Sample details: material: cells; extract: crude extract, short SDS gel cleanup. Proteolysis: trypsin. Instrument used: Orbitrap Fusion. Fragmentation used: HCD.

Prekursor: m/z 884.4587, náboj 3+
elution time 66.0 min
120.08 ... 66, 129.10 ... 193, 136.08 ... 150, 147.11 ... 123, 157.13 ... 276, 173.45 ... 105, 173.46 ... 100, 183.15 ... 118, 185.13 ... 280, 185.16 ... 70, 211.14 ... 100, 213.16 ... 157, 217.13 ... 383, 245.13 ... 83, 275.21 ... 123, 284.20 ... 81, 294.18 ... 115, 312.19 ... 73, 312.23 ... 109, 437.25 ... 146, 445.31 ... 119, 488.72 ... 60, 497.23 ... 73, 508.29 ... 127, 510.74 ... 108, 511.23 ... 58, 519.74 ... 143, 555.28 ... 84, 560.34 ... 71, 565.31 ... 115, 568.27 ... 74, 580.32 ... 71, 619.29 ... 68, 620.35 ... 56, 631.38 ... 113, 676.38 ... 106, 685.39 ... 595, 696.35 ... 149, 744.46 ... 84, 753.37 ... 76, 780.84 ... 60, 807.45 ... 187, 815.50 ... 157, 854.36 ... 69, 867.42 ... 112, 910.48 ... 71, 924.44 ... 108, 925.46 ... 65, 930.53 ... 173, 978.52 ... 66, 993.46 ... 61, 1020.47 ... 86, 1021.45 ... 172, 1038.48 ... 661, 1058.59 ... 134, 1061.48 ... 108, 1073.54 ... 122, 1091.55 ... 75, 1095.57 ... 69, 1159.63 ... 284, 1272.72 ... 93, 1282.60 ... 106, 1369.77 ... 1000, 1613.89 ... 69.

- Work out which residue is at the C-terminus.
  Lysine [K].

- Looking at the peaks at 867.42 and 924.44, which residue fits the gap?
  Observed 57.02, residue mass 57.02, matched to glycine (G).

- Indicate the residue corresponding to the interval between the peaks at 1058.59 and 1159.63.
  Observed 101.04, residue mass 101.05, matched to threonine (T).

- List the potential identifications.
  {"AIVH(+15.99)AGMGNGNPFPLTQDALADAVKK": "95%"}

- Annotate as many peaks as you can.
  y1+	147.11
y2+	275.21
y4+	445.31
y5+	560.34
y6+	631.38
y7+	744.46
y8+	815.50
y9+	930.53
y10+	1058.59
y11+	1159.63
y11++	580.32
y12+	1272.72
y13+	1369.77
y13++	685.39
y15+	1613.89
y15++	807.45
y19++	978.52
b2+	185.13
b3+	284.20
b4+	437.25
b5+	508.29
b6+	565.31
b7+	696.35
b8+	753.37
b9+	867.42
b10+	924.44
b11+	1038.48
b11++	519.74
b12++	568.27
b13+	1282.60
y1-H2O+	129.10
y13-H2O++	676.38
b11-H2O+	1020.47
b11-NH3+	1021.45
b11-H2O++	510.74
b11-NH3++	511.23
a2+	157.13
int(PL-CO)	183.15
int(IV-CO)	185.16
int(PL)	211.14
int(IV)	213.16
int(PF-CO)	217.13
int(PF)	245.13
int(PLT-H2O)	294.18
int(PLT)	312.19
int(PLTQD)	555.28
Imm-F	120.08

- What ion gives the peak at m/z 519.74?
  Assignment for m/z 519.74: b11++, i.e. the first 11 residues (AIVHAGMGNGN), charge 2+.

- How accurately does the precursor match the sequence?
  m/z calculated: 884.4585. Resulting error: +0.2 ppm.

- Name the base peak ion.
  That peak, m/z 1369.77, is y13+: the last 13 residues (PLTQDALADAVKK), charge 1+.

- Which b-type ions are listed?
  b2, b3, b4, b5, b6, b7, b8, b9, b10, b11, b12 and b13.